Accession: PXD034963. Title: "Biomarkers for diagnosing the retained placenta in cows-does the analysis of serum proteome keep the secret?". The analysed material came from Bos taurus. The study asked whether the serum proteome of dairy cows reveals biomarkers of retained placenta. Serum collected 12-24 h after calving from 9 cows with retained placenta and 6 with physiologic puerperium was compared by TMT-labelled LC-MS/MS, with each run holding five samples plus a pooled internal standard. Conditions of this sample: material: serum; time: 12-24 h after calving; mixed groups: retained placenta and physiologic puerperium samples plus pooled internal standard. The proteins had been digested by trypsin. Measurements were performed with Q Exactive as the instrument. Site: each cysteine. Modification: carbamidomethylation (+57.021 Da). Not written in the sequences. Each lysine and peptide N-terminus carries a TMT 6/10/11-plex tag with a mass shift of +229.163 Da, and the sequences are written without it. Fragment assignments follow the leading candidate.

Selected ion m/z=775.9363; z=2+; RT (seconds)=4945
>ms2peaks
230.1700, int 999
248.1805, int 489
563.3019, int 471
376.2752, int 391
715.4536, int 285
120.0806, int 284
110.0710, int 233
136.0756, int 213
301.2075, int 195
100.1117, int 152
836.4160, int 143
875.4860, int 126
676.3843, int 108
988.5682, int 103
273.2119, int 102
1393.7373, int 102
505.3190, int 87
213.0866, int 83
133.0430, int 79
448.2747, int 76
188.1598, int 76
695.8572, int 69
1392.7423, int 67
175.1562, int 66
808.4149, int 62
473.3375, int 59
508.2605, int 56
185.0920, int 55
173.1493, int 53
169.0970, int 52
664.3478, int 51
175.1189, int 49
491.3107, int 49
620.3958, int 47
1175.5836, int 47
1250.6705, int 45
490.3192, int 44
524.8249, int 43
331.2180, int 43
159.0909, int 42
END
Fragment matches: y1 = 376.2752; y2 = 505.3190; y4 = 715.4536; y5 = 875.4860; y6 = 988.5682; y8 = 1250.6705; b1 = 301.2075; b2 = 448.2747; b3 = 563.3019; b4 = 676.3843; b5 = 836.4160; a1 = 273.2119; F immonium = 120.0806; C(cam) immonium = 133.0430; intact tag = 230.1700
Candidate sequences:
1. AFDICPLEK - 0.99
Modifications: only the fixed ones
Precursor mass error: +0.0 ppm
Cleavages seen: 7 of 8
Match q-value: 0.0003
Organism: Bos taurus
Measured neutral mass: 1549.858 Da
Residues the ladder does not order: P6-L7